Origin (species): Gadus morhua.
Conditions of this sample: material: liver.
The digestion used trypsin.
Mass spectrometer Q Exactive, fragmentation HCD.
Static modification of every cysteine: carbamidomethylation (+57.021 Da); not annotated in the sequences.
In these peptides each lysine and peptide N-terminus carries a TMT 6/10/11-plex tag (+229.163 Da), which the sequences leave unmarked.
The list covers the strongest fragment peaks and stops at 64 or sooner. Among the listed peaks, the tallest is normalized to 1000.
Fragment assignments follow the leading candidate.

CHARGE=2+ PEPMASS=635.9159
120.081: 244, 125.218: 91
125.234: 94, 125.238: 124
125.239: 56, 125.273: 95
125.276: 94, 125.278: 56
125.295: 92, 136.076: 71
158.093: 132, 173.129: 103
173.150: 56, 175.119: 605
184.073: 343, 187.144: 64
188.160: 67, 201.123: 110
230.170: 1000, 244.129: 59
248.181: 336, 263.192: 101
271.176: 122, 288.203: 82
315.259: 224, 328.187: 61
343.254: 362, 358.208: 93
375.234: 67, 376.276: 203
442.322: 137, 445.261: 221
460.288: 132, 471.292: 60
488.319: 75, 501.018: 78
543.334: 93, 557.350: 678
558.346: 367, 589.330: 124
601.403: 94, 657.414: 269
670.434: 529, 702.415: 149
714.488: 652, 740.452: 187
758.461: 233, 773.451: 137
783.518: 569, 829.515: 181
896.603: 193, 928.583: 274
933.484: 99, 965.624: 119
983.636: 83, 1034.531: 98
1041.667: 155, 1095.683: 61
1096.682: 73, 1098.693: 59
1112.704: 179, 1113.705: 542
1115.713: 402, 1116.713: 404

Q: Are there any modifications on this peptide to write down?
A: No, nothing to report.

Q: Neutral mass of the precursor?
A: 1269.817 Da = 2 × (m/z − 1.00728).

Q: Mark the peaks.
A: y(1)-NH3 158.09; internal LS-CO 173.13; y(1) 175.12; internal LS 201.12; intact tag 230.17; y(2)-NH3 271.18; y(2) 288.20; a(1) 315.26; internal VDL 328.19; b(1) 343.25; y(3)-NH3 358.21; y(3) 375.23; b(2) 442.32; y(4)-NH3 471.29; y(4) 488.32; b(3) 557.35; y(5) 601.40; b(4) 670.43; y(6) 714.49; b(5) 783.52; y(7) 829.52; b(6) 896.60; y(8) 928.58; b(7)-H2O 965.62; b(7) 983.64

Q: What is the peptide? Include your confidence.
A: LVDLLLSLR (99%)

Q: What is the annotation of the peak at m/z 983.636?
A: The peak at m/z 983.636 belongs to b(7), i.e. the first 7 residues (LVDLLLS), charge 1+.

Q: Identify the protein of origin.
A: SH3 domain and tetratricopeptide repeats 1 (SH3TC1, A0A8C5A191), residues 1177 to 1185.

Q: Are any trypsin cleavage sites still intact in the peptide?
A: Count: 0.

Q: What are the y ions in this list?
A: y1, y2, y3, y4, y5, y6, y7 and y8.